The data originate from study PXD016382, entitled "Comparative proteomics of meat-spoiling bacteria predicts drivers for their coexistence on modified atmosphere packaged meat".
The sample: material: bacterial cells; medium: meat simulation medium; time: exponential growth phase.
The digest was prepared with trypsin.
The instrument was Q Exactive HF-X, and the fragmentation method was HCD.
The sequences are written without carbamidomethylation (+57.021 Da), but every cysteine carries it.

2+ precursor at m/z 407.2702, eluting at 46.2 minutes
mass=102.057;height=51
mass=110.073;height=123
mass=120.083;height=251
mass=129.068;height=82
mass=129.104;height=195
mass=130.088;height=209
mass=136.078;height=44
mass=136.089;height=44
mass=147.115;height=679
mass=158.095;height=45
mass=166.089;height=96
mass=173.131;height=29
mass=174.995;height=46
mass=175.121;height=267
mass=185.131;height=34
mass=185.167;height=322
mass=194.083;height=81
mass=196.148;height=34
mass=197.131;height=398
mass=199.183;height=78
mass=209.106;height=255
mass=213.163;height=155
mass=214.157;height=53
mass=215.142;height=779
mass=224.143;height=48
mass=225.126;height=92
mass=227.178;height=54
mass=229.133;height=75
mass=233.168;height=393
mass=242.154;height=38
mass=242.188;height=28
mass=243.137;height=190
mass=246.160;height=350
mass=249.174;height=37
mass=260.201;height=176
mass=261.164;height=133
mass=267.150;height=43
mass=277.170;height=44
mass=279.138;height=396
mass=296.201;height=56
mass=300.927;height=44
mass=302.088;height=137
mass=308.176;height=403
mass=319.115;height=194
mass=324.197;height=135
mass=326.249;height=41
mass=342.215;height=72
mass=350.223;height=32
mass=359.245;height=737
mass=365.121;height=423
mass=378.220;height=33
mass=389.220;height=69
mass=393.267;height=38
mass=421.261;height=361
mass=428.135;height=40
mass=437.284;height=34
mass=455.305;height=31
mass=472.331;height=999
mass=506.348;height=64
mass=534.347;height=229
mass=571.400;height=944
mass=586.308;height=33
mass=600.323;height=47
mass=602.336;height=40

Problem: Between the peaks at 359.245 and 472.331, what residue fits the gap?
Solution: Difference 113.086, in line with leucine or isoleucine (L/I) (residue mass 113.084).

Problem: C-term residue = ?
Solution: That is arginine (R).

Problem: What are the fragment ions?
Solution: 175.121 y1 +R, 246.160 y2 +A, 359.245 y3 +L, 472.331 y4 +L, 571.400 y5 +V, 243.137 b2 +EI, 158.095 y1-NH3, 229.133 y2-NH3, 342.215 y3-NH3, 455.305 y4-NH3, 225.126 b2-H2O, 324.197 b3-H2O, 437.284 b4-H2O, 102.057 a1, 215.142 a2, 185.131 int LA, 185.167 int IV-CO, 199.183 int LL-CO, 213.163 int IV, 227.178 int LL, 326.249 int IVL

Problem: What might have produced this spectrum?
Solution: EIVLLAR (99%)

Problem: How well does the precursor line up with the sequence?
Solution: The theoretical m/z is 407.2633, which gives an error of +17.0 ppm.